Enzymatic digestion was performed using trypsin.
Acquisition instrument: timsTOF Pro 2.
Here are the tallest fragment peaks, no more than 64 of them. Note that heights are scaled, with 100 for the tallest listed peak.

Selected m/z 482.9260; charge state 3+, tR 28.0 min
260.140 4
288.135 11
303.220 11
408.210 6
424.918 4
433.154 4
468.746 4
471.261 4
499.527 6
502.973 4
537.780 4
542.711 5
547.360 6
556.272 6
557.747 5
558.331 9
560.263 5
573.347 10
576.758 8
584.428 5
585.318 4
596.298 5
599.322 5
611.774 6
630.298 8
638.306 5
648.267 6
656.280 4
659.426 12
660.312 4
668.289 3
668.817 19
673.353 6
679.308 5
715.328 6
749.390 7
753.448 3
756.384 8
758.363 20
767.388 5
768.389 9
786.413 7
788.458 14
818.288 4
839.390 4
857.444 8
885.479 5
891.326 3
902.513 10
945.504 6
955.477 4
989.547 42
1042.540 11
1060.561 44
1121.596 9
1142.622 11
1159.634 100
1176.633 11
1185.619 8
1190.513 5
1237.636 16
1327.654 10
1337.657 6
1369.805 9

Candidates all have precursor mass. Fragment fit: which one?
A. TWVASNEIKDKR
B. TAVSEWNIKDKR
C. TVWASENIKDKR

TWVASNEIKDKR, option A.

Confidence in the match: very strong
Peak assignments:
y10	1159.634
y9	1060.561
y8	989.547
y6	788.458
y5	659.426
b2	288.135
y10-NH3	1142.622
y7	902.513
y11++	673.353
y7-NH3	885.479
a2	260.140